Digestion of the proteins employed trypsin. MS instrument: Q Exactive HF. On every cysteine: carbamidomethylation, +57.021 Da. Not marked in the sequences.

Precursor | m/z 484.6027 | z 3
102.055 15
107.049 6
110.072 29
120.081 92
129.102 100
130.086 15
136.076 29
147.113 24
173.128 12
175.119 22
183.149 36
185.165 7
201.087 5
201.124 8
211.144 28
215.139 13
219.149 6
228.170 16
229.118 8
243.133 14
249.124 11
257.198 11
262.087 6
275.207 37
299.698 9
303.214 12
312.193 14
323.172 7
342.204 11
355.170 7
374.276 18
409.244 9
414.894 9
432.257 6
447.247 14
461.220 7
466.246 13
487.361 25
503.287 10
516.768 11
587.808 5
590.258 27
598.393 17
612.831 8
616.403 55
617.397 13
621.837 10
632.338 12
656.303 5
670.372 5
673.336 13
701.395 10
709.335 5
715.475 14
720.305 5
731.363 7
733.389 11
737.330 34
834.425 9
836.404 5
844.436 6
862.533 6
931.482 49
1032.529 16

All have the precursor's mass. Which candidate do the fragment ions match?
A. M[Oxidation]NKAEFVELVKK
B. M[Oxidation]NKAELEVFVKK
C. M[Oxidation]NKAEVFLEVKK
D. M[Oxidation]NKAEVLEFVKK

Choice A, M[Oxidation]NKAEFVELVKK. Series b and y, matched ions: 12 for A, 7 for B, 9 for C and 7 for D.

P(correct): 99%
What each peak is: 147.11 (y(1)+), 275.21 (y(2)+), 374.28 (y(3)+), 487.36 (y(4)+), 616.40 (y(5)+), 715.48 (y(6)+), 862.53 (y(7)+), 262.09 (b(2)+), 461.22 (b(4)+), 590.26 (b(5)+), 737.33 (b(6)+), 836.40 (b(7)+), 129.10 (y(1)-H2O+), 130.09 (y(1)-NH3+), 257.20 (y(2)-H2O+), 598.39 (y(5)-H2O+), 299.70 (y(5)-H2O++), 673.34 (b(6)-CH4SO+), 720.31 (b(6)-NH3+), 709.34 (a(6)+), 342.20 (internal-VEL), 102.06 (imm(E)), 120.08 (imm(F))
Probable second peptide in the scan: IPPLTPTTEAEKR (3+, m/z 484.94): 175.12 (y(1)+), 211.14 (b(2)+), 303.21 (y(2)+), 432.26 (y(3)+), 632.34 (y(5)+), 733.39 (y(6)+), 931.48 (y(8)+), 1032.53 (y(9)+)